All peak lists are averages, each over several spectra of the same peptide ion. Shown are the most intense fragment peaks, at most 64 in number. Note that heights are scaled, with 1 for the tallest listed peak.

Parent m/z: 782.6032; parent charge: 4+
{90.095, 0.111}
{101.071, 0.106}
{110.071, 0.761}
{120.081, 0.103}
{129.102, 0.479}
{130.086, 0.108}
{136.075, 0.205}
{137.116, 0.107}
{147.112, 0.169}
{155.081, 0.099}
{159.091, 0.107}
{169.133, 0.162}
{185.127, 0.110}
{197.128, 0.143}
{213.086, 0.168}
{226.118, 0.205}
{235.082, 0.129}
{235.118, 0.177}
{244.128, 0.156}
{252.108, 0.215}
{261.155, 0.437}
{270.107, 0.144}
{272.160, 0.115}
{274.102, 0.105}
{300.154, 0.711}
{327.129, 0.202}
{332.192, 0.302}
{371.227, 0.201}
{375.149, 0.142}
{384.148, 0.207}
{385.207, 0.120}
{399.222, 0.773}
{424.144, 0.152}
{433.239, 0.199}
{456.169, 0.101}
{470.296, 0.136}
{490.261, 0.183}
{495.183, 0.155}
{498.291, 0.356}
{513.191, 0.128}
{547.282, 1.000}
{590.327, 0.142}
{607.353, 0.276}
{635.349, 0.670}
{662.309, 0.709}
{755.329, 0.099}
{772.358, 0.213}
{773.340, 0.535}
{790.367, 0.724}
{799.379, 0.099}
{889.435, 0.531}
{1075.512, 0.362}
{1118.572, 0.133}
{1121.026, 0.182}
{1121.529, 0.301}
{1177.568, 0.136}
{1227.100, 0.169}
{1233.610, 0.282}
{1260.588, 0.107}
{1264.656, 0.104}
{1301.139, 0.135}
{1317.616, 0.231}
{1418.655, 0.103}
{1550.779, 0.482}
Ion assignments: {"y1+": 147.112, "y2+": 261.155, "y3+": 332.192, "y4+": 433.239, "y5+": 490.261, "y6+": 547.282, "y7+": 662.309, "y8+": 790.367, "y9+": 889.435, "y10+": 1075.512, "y12+": 1260.588, "y13+": 1317.616, "y14+": 1418.655, "y1-H2O+": 129.102, "y1-NH3+": 130.086, "y2-NH3+": 244.128, "y8-H2O+": 772.358, "y8-NH3+": 773.340, "b4-CH4SO+": 385.207, "int. GPD": 270.107, "int. TGL": 272.160, "int. GLE": 300.154, "int. PDN": 327.129, "int. GPDN": 384.148, "int. PDNE": 456.169, "immonium Q": 101.071, "immonium Y": 136.075, "immonium W": 159.091}
Sequences that fit:
1. M[Oxidation]TISTGLEYGPDNEANTGGQWVQDGGTANK (high)
Mods: oxidation on M1 | Explained intensity: 52% | Protein: Antigen 43 (flu, P39180) | Residues: 83-112 | Protein's organism: Escherichia coli | Order not fixed by the main ion series: M1-N16, G19-Q20

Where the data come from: Sample origin: Escherichia coli. The data were collected using HCD fragmentation.